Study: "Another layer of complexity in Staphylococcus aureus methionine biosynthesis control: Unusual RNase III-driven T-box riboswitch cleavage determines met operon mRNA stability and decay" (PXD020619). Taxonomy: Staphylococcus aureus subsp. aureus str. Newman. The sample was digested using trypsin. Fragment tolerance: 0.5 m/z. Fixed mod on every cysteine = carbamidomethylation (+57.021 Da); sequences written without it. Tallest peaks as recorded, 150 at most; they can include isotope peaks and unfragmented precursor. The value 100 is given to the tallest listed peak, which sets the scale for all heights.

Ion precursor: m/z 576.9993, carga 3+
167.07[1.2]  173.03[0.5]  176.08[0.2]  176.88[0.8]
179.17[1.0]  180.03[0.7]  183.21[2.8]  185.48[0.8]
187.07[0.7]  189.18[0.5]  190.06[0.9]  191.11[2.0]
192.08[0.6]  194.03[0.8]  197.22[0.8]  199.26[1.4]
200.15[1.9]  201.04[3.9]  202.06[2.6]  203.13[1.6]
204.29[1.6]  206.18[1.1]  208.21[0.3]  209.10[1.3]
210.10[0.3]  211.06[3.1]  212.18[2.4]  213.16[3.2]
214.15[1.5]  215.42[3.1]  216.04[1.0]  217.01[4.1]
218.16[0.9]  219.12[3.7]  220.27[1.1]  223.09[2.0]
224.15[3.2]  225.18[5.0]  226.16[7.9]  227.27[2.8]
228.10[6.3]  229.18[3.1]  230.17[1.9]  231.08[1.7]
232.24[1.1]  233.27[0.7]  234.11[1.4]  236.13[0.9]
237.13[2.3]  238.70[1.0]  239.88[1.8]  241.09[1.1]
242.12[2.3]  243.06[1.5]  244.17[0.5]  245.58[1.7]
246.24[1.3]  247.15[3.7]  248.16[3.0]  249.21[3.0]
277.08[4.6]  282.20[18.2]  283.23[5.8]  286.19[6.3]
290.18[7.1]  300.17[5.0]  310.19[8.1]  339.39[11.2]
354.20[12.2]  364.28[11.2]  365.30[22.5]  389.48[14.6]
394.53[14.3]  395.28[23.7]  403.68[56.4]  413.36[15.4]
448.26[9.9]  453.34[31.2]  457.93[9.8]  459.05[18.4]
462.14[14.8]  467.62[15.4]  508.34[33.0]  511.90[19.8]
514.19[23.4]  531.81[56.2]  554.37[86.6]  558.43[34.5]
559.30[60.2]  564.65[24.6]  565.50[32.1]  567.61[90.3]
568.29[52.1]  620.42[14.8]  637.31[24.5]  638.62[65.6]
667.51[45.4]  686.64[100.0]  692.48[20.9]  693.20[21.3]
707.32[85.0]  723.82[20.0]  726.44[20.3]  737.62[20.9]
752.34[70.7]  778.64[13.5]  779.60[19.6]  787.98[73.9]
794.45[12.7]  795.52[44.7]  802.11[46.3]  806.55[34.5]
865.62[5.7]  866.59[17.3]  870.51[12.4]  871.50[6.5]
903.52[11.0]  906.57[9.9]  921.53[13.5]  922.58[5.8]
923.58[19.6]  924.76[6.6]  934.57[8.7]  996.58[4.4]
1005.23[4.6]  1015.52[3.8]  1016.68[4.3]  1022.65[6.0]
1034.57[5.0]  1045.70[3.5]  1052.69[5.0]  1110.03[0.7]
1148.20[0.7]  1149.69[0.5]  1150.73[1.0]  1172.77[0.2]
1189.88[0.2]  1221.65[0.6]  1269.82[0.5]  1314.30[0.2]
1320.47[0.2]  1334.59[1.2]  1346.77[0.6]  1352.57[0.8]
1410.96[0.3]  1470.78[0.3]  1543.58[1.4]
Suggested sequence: HGLSLAQVQQITNLAK[+8.0142] [99%]
Monoisotopic mass: 1727.9774 Da | Mass error: -0.7 ppm | Cleavages seen: 11 of 15 | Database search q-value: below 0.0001 | Protein match: Haloacid dehalogenase-like hydrolase (NWMN_2054, A0A0H3K9Q4) | Location: 82-97 | Measured neutral mass: 1727.976 Da | Residues whose order the peaks leave open: H1-S4, A6-Q7
Assignments: y2 at 226.16, y3 at 339.39, b7^2 at 354.20, b4 at 395.28, b8^2 at 403.68, y4 at 453.34, y8^2 at 462.14, b9^2 at 467.62, b5 at 508.34, y9^2 at 511.90, b10^2 at 531.81, y5 at 554.37, b12^2 at 638.62, y6 at 667.51, b7 at 707.32, b14^2 at 752.34, b15^2 at 787.98, y7 at 795.52, b8 at 806.55, y8-NH3 or a9 at 906.57, y8 at 923.58, y8 iso1 at 924.76, b9 at 934.57, y9 at 1022.65